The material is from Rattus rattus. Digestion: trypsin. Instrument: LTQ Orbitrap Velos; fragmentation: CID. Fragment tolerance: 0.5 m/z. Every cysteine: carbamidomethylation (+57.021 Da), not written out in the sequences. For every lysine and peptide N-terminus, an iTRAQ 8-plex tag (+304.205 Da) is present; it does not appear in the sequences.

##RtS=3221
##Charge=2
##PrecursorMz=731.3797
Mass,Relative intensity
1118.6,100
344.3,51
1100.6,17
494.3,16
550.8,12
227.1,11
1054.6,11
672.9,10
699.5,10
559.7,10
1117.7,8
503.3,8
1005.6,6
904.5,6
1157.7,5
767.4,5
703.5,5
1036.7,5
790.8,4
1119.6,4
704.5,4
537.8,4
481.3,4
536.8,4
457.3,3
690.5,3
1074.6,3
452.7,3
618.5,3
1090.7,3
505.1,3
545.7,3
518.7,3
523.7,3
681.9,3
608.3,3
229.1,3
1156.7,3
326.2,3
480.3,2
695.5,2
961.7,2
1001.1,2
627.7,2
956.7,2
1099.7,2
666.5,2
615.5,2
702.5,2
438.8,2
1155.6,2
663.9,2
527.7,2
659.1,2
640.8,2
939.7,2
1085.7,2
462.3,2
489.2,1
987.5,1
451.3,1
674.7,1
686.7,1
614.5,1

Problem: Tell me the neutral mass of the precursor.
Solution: The calculation (m/z − 1.00728) × 2 returns 1460.745 Da.

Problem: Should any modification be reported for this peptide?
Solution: Yes, report oxidation on M3.

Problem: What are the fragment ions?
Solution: 344.3 is y3 +PEV, 457.3 is y4 +I, 695.5 is y6 +HT, 767.4 is b4, 904.5 is b5 +H, 1005.6 is b6 +T, 1118.6 is b7 +I, 672.9 is b9^2+ +PE, 229.1 is y2-18, 326.2 is y3-18, 494.3 is b6-18^2+, 1100.6 is b7-18, 1090.7 is a7, 1119.6 is b7 isotope

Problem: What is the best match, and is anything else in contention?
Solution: SLM(ox)DHTIPEV (confident)

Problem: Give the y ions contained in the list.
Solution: y3, y4 and y6.

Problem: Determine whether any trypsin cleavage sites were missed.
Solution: No site was missed.

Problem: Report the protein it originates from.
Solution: Syntenin-1 (Sdcbp, Q9JI92, Rattus norvegicus), residues 291 to 300.